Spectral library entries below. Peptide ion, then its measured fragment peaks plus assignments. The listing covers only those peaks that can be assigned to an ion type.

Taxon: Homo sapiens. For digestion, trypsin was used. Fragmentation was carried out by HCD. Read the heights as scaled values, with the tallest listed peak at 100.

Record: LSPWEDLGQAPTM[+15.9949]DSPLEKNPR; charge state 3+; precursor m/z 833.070
173.129 (21) <a2>
201.124 (14) <b2>
256.145 (24) <internal PW-CO>
272.172 (11) <y2>
284.140 (34) <internal PW>
386.215 (14) <y3>
413.182 (24) <internal PWE>
427.250 (9) <y7(2+)>
470.768 (13) <y8(2+)>
514.312 (9) <y4>
528.211 (26) <internal PWED>
613.297 (8) <b5>
641.291 (11) <internal PWEDL>
643.350 (7) <y5>
668.852 (13) <y12-CH4SO(2+)>
700.848 (49) <y12(2+)>
704.369 (11) <y13-CH4SO(2+)>
736.366 (30) <y13(2+)>
766.370 (100) <y20(3+)>
796.910 (12) <y15-CH4SO(2+)>
800.386 (7) <y14(2+)>
827.399 (7) <parent-NH3(3+)>
828.905 (51) <y15(2+)>
853.487 (25) <y7>
885.451 (30) <y16(2+)>
910.957 (8) <y17-CH4SO(2+)>
940.530 (19) <y8>
942.965 (32) <y17(2+)>
975.483 (13) <y18-CH4SO(2+)>
998.475 (9) <y18-H2O(2+)>
1007.484 (50) <y18(2+)>
1055.561 (9) <y9>
1100.525 (22) <y19(2+)>
1149.051 (17) <y20(2+)>
1400.677 (19) <y12>
Posterior probability: 99%

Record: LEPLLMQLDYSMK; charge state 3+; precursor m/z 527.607
101.072 (34) <imm Q>
102.056 (26) <imm E>
104.053 (88) <imm M>
129.103 (64) <y1-H2O>
130.087 (33) <y1-NH3>
136.076 (100) <imm Y>
147.113 (63) <y1>
215.139 (97) <a2>
243.134 (76) <b2>
278.154 (42) <y2>
324.229 (99) <internal PLL>
340.187 (22) <b3>
365.186 (52) <y3>
366.131 (16) <internal DYS>
425.275 (15) <a4>
435.262 (14) <b4-H2O>
453.270 (39) <b4>
455.266 (16) <internal PLLM>
566.355 (54) <b5>
643.276 (77) <y5>
697.396 (17) <b6>
756.360 (79) <y6>
867.392 (47) <y7-NH3>
884.417 (22) <y7>
1015.460 (20) <y8>
1128.547 (22) <y9>
Posterior probability: 99%

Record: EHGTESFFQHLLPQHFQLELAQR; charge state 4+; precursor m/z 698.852
110.072 (91) <imm H>
120.082 (42) <imm F>
226.119 (12) <internal PQ>
249.098 (62) <b2-H2O>
267.109 (52) <b2>
324.129 (14) <b3>
407.163 (19) <b4-H2O>
616.342 (18) <y5>
666.595 (16) <y22(4+)>
683.863 (97) <y11(2+)>
694.354 (49) <parent-H2O(4+)>
694.593 (100) <parent-NH3(4+)>
729.426 (63) <y6>
740.410 (59) <y12(2+)>
762.369 (21) <b13(2+)>
796.947 (59) <y13(2+)>
842.764 (58) <y21(3+)>
857.484 (67) <y7>
865.488 (21) <y14(2+)>
1004.552 (54) <y8>
1366.735 (17) <y11>
Posterior probability: 99%

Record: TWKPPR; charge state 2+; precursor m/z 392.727
159.092 (2) <imm W>
175.120 (8) <y1>
240.650 (4) <y4-NH3(2+)>
249.164 (12) <y4(2+)>
260.140 (55) <a2>
270.124 (2) <b2-H2O>
272.173 (3) <y2>
288.135 (50) <b2>
315.182 (4) <internal WK>
342.203 (12) <y5(2+)>
351.215 (3) <y3-H2O>
369.225 (98) <y3>
383.723 (6) <parent-H2O(2+)>
416.230 (2) <b3>
497.321 (100) <y4>
683.402 (2) <y5>
Posterior probability: 98%

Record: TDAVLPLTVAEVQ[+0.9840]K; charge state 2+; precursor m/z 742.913
143.118 (5) <internal AV-CO>
147.113 (3) <y1>
171.113 (6) <internal AV>
183.149 (4) <internal LP-CO>
189.087 (4) <a2>
201.123 (5) <internal TV>
211.144 (4) <internal LP>
215.139 (4) <internal LT>
217.082 (35) <b2>
270.108 (3) <b3-H2O>
286.139 (6) <internal DAV>
288.119 (85) <b3>
294.181 (3) <internal PLT-H2O>
312.191 (4) <internal PLT>
359.193 (20) <a4>
369.177 (4) <b4-H2O>
375.223 (2) <y3>
387.187 (38) <b4>
399.223 (3) <internal DAVL>
401.203 (11) <internal TVAE>
411.260 (3) <internal PLTV>
472.276 (6) <a5>
482.260 (5) <b5-H2O>
482.297 (4) <internal PLTVA>
493.282 (8) <y9(2+)>
500.271 (8) <b5>
504.266 (4) <y4>
549.823 (3) <y10(2+)>
575.303 (10) <y5>
611.340 (11) <internal PLTVAE>
674.372 (5) <y6>
710.409 (7) <b7>
775.420 (10) <y7>
888.503 (4) <y8>
985.556 (100) <y9>
1098.640 (27) <y10>
1197.708 (5) <y11>
1268.742 (3) <y12>
Posterior probability: 99%